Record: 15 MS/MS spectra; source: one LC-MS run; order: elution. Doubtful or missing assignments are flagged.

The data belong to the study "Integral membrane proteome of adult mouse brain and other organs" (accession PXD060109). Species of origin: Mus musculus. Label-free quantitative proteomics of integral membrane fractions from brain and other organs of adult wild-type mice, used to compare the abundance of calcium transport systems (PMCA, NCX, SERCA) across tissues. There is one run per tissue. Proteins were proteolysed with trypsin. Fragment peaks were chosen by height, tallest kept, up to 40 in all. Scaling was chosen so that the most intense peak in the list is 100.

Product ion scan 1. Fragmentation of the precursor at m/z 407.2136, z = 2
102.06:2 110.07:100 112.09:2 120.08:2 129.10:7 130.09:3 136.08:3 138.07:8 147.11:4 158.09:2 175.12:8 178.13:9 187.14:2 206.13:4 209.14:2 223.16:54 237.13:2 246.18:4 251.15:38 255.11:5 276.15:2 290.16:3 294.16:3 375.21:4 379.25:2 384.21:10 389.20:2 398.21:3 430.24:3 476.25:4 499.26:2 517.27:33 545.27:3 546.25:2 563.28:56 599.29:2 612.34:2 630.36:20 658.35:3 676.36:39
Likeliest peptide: HLSS(fo)VSR (45%); or HLSSVS(fo)R (35%); or HLS(fo)SVSR (5%)
Precursor neutral mass: 812.413 Da
Annotated peaks under the best match:
- 110.07: Imm-H
- 563.28: y5
- 223.16: a2
- 676.36: y6
- 251.15: b2
- 175.12: y1
- 476.25: y4
- 398.21: precursor-18(2+)
- 545.27: y5-18
- 658.35: y6-18
- 546.25: y5-17
- 112.09: Imm-R-17
- 158.09: y1-17

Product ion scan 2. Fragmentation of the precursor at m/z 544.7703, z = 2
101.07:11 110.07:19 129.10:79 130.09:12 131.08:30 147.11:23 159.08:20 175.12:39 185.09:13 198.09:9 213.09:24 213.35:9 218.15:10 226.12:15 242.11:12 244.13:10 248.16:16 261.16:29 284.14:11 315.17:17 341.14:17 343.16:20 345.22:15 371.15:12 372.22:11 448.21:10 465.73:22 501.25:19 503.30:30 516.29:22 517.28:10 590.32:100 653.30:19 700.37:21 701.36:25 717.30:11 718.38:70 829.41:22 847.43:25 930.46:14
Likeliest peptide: SAT(-h2o)EQSGTGIR (70%); or SATE(-h2o)QSGTGIR (15%)
Precursor neutral mass: 1087.526 Da
Annotated peaks under the best match:
- 590.32: y6
- 718.38: y7
- 175.12: y1
- 503.30: y5
- 131.08: a2
- 847.43: y8
- 701.36: y7-17
- 213.09: int. T(-h2o)E
- 465.73: y9(2+)
- 829.41: y8-18
- 700.37: y7-18
- 159.08: b2
- 343.16: a4
- 501.25: y10(2+)
- 341.14: int. T(-h2o)EQ
- 345.22: y3
- 930.46: y9
- 185.09: int. T(-h2o)E-28
- 242.11: b3
- 371.15: b4
- 101.07: Imm-Q

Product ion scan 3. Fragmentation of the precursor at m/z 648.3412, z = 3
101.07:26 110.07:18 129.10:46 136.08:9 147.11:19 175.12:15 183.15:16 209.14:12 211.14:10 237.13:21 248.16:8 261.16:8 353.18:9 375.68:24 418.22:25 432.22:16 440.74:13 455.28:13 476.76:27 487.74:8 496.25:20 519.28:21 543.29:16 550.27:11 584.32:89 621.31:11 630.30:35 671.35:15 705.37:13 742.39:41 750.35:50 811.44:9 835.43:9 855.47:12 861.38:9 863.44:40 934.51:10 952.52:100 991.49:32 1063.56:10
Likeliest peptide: (fo)-KGQHAAEIQPLAQSHATK (50%); or K(fo)GQHAAEIQPLAQSHATK (10%)
Precursor neutral mass: 1942.002 Da
Annotated peaks under the best match:
- 952.52: y9
- 750.35: b7
- 129.10: a1
- 742.39: y7
- 863.44: b8
- 991.49: b9
- 476.76: y9(2+)
- 101.07: Imm-Q
- 375.68: b7(2+)
- 496.25: b9(2+)
- 147.11: y1
- 110.07: Imm-H
- 543.29: y5
- 432.22: b8(2+)
- 183.15: int. PL-28
- 671.35: y6
- 855.47: y8
- 621.31: b6
- 550.27: b5
- 211.14: int. PL
- 1063.56: y10-17
- 934.51: y9-18
- 248.16: y2
- 487.74: b9-17(2+)

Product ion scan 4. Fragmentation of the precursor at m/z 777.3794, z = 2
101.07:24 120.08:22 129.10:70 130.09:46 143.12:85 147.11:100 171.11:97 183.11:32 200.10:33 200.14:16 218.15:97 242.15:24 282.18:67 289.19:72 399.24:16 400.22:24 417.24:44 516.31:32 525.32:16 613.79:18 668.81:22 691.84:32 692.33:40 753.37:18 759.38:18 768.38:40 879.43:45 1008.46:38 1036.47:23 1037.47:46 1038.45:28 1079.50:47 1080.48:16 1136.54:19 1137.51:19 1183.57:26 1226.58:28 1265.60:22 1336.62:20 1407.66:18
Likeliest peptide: AVAQGNLSSADVQAAK with an aluminium ion in place of three protons (+23.958 Da) (unlocalised) (40%)
Precursor neutral mass: 1552.744 Da
Annotated peaks:
- 147.11: y1
- 218.15: y2
- 171.11: b2
- 143.12: a2
- 289.19: y3
- 129.10: y1-18
- 130.09: y1-17
- 417.24: y4
- 692.33: y14(2+)
- 768.38: precursor-18(2+)
- 200.10: int. AQ
- 516.31: y5
- 1038.45: b11
- 101.07: Imm-Q
- 242.15: b3
- 400.22: y4-17
- 1336.62: b14
- 1137.51: b12
- 1407.66: b15
- 399.24: y4-18
- 200.14: y2-18

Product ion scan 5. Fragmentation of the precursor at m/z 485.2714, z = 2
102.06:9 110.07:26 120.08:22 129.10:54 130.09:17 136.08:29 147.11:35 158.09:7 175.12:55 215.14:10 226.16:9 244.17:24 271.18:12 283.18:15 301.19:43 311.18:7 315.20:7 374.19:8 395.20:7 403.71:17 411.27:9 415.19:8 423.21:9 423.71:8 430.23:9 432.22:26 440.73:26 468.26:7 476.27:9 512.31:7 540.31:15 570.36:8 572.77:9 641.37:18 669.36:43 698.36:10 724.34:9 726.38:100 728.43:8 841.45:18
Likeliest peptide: (fo)-ILREEGPK (90%)
Mods: formylation on the N-terminus
Precursor neutral mass: 968.528 Da
Annotated peaks:
- 726.38: b6
- 129.10: y1-18
- 301.19: y3
- 669.36: b5
- 147.11: y1
- 244.17: y2
- 641.37: a5
- 130.09: y1-17
- 403.71: b7-17(2+)
- 540.31: b4
- 102.06: Imm-E
- 411.27: b3
- 430.23: y4
- 226.16: y2-18
- 476.27: precursor-18(2+)

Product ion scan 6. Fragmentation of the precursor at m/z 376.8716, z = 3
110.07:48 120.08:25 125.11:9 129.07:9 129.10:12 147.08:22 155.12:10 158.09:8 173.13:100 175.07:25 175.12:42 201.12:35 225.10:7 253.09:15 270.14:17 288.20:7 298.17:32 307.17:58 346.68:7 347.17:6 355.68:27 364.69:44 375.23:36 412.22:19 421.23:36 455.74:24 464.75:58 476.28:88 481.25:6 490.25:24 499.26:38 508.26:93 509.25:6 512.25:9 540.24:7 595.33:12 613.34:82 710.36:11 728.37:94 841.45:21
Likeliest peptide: LSSLDHTSIR (99%)
Mods: none
Precursor neutral mass: 1127.593 Da
Annotated peaks:
- 173.13: a2
- 728.37: y6
- 508.26: y9(2+)
- 476.28: y4
- 613.34: y5
- 464.75: y8(2+)
- 307.17: y5(2+)
- 110.07: Imm-H
- 364.69: y6(2+)
- 175.12: y1
- 499.26: y9-18(2+)
- 375.23: y3
- 421.23: y7(2+)
- 201.12: b2
- 298.17: y5-18(2+)
- 355.68: y6-18(2+)
- 175.07: int. SS
- 455.74: y8-18(2+)
- 147.08: int. SS-28
- 841.45: y7
- 412.22: y7-18(2+)
- 270.14: b3-18
- 253.09: int. DH
- 595.33: y5-18
- 710.36: y6-18
- 158.09: y1-17
- 288.20: y2
- 225.10: int. DH-28

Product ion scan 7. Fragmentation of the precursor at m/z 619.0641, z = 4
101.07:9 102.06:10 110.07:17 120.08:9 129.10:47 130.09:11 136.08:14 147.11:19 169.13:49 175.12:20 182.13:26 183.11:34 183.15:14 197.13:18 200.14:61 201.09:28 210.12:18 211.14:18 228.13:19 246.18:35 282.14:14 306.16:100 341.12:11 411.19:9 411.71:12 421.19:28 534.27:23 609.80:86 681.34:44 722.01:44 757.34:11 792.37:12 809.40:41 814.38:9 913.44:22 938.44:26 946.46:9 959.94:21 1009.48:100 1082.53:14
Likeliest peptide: IPVPEDKYT(fo)ALVDQEEKEDVK (20%); or IPVPEDK(fo)YTALVDQEEKEDVK (10%)
Precursor neutral mass: 2472.227 Da
Annotated peaks under the best match:
- 609.80: y10(2+)
- 129.10: y1-18
- 722.01: y18(3+)
- 246.18: y2
- 147.11: y1
- 211.14: b2
- 136.08: Imm-Y
- 183.15: a2
- 1082.53: y18(2+)
- 130.09: y1-17
- 102.06: Imm-E
- 101.07: Imm-Q

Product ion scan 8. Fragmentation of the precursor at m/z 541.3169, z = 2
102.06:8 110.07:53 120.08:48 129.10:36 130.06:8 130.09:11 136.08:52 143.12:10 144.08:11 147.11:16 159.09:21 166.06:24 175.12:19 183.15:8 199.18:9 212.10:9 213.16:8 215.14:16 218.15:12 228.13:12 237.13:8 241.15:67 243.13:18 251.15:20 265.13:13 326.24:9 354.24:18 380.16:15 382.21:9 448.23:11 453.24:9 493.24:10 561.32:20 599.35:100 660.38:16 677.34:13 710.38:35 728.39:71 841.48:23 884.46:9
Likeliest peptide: (fo)-VLLEGPGGLAK (85%)
Mods: formylation on the N-terminus
Precursor neutral mass: 1080.619 Da
Annotated peaks:
- 599.35: y7
- 728.39: y8
- 241.15: b2
- 129.10: y1-18
- 710.38: y8-18
- 841.48: y9
- 354.24: b3
- 243.13: int. LE
- 215.14: int. LE-28
- 147.11: y1
- 218.15: y2
- 228.13: int. GGL
- 130.09: y1-17
- 326.24: a3
- 212.10: int. GPG
- 102.06: Imm-E
- 213.16: a2

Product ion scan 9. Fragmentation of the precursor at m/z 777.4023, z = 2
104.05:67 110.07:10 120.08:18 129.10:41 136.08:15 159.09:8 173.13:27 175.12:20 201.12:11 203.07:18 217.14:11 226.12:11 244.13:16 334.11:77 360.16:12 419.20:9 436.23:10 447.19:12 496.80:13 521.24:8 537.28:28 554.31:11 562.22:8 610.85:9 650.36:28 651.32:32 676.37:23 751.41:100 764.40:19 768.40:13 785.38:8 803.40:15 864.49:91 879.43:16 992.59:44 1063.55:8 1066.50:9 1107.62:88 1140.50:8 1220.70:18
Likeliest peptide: SDMIDKLTLTFNR (99%)
Mods: none
Precursor neutral mass: 1552.790 Da
Annotated peaks:
- 751.41: y6
- 864.49: y7
- 1107.62: y9
- 334.11: b3
- 104.05: Imm-M
- 992.59: y8
- 537.28: y4
- 650.36: y5
- 676.37: y11(2+)
- 175.12: y1
- 203.07: b2
- 1220.70: y10
- 120.08: Imm-F
- 244.13: int. DK
- 803.40: b7
- 496.80: y8(2+)
- 768.40: precursor-18(2+)
- 447.19: b4
- 360.16: int. DMI
- 554.31: y9(2+)
- 436.23: y3
- 419.20: a4
- 610.85: y10(2+)
- 562.22: b5
- 785.38: b7-18

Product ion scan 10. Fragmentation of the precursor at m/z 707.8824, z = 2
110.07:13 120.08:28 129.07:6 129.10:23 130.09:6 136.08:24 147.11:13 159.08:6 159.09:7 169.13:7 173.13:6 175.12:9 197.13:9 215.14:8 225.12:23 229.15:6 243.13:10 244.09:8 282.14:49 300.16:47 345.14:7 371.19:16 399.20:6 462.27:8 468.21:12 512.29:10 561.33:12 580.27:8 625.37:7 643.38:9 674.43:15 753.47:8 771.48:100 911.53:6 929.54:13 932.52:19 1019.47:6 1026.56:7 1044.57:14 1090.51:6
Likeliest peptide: (fo)-LTGADGTPPGFLLK (85%)
Mods: formylation on the N-terminus
Precursor neutral mass: 1413.750 Da
Annotated peaks:
- 771.48: y7
- 282.14: b3-18
- 300.16: b3
- 120.08: Imm-F
- 225.12: b2-18
- 129.10: y1-18
- 371.19: b4
- 1044.57: y10
- 147.11: y1
- 929.54: y9
- 468.21: b5-18
- 512.29: int. PPGFL
- 243.13: b2
- 244.09: int. GAD
- 215.14: a2
- 345.14: int. TGAD
- 625.37: int. PPGFLL
- 1026.56: y10-18
- 399.20: int. PPGF
- 129.07: int. GA
- 159.08: int. TG
- 130.09: y1-17
- 911.53: y9-18

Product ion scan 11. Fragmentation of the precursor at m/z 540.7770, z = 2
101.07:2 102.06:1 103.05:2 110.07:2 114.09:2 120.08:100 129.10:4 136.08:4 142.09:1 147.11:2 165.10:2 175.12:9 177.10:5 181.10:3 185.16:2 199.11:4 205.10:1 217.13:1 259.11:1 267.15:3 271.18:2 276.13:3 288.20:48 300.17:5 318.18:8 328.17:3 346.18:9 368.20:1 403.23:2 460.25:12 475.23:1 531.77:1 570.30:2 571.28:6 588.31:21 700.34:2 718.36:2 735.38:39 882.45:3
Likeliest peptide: (fo)-IGFFQGDIR (90%)
Mods: formylation on the N-terminus
Precursor neutral mass: 1079.539 Da
Annotated peaks:
- 120.08: Imm-F
- 288.20: y2
- 735.38: y6
- 588.31: y5
- 460.25: y4
- 175.12: y1
- 346.18: b3
- 318.18: a3
- 571.28: y5-17
- 177.10: int. GF-28
- 199.11: b2
- 276.13: int. FQ
- 328.17: b3-18
- 181.10: b2-18
- 882.45: y7
- 271.18: y2-17
- 403.23: y3
- 114.09: a1
- 570.30: y5-18
- 101.07: Imm-Q
- 718.36: y6-17
- 142.09: b1
- 531.77: precursor-18(2+)
- 368.20: y6(2+)
- 205.10: int. GF
- 475.23: b4-18

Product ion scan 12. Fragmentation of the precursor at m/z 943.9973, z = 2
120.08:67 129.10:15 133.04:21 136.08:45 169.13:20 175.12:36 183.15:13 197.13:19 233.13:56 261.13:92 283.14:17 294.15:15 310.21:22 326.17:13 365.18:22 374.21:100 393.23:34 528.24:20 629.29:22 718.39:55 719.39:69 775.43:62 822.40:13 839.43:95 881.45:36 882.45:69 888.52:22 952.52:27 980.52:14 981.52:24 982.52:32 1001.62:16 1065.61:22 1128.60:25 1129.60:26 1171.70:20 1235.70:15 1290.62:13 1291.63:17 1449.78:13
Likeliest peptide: MLLMM(diox)GLLLPLTYAM(ox)K (50%); or MLLM(diox)MGLLLPLTYAM(ox)K (35%)
Precursor neutral mass: 1885.980 Da
Annotated peaks under the best match:
- 839.43: y7
- 775.43: y7-64
- 136.08: Imm-Y
- 952.52: y8
- 1065.61: y9
- 629.29: y5
- 888.52: y8-64
- 365.18: y3
- 528.24: y4
- 1171.70: y11-64
- 129.10: y1-18
- 294.15: y2
- 1235.70: y11
- 822.40: b7

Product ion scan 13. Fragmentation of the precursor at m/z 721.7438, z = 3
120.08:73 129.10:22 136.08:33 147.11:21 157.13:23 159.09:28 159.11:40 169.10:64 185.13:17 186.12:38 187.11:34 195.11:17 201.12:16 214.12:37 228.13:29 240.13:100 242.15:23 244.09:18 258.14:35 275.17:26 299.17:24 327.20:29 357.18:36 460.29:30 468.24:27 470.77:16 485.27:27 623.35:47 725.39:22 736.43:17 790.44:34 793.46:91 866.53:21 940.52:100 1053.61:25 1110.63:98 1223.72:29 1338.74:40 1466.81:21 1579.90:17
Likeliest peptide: VSALNVLQDLGLFGLYK(cam)GAK (75%)
Precursor neutral mass: 2162.210 Da
Annotated peaks:
- 940.52: b9
- 240.13: b3-18
- 1110.63: b11
- 793.46: y7
- 120.08: Imm-F
- 169.10: b2-18
- 623.35: y5
- 1338.74: y12
- 159.11: a2
- 186.12: int. NV-28
- 214.12: int. NV
- 357.18: int. LQD
- 258.14: b3
- 187.11: b2
- 790.44: y14(2+)
- 136.08: Imm-Y
- 460.29: y4
- 1223.72: b12
- 228.13: int. LN
- 327.20: int. LNV
- 468.24: b5-17
- 485.27: b5
- 275.17: y3
- 299.17: int. ALN
- 157.13: int. AL-28
- 242.15: int. LQ
- 725.39: y13-17(2+)
- 129.10: y1-18
- 147.11: y1
- 1466.81: y13
- 244.09: int. QD
- 185.13: int. AL
- 736.43: y6
- 1579.90: y14
- 201.12: y2-17
- 470.77: y8(2+)

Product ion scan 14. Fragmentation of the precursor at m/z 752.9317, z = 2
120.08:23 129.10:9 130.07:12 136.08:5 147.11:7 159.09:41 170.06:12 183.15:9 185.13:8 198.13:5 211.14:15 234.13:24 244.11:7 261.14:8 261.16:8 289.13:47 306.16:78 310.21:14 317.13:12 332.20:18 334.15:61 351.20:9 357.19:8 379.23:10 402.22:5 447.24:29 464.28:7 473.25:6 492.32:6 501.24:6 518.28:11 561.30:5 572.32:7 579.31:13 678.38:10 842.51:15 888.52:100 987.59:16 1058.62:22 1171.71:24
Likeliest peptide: WFLAVPLVS(fo)LGFK (90%)
Mods: formylation on S9
Precursor neutral mass: 1503.849 Da
Annotated peaks:
- 888.52: y8
- 306.16: a2
- 334.15: b2
- 159.09: Imm-W
- 447.24: b3
- 1171.71: y11
- 120.08: Imm-F
- 1058.62: y10
- 332.20: int. FLA
- 987.59: y9
- 211.14: int. PL
- 310.21: int. VPL
- 579.31: y5
- 518.28: b4
- 678.38: y6
- 351.20: y3
- 129.10: y1-18
- 183.15: int. PL-28
- 261.16: int. FL
- 185.13: int. LA
- 464.28: y4
- 147.11: y1
- 561.30: y5-18

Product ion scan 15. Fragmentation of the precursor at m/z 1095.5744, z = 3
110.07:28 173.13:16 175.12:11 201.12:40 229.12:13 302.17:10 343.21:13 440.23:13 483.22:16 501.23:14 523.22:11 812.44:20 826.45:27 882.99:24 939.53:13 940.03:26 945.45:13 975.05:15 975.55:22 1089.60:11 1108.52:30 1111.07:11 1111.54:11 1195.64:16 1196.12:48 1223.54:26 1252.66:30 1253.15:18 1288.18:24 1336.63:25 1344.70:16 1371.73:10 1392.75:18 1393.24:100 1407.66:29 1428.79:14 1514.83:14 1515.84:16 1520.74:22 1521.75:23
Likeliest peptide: unassigned
Precursor neutral mass: 3283.701 Da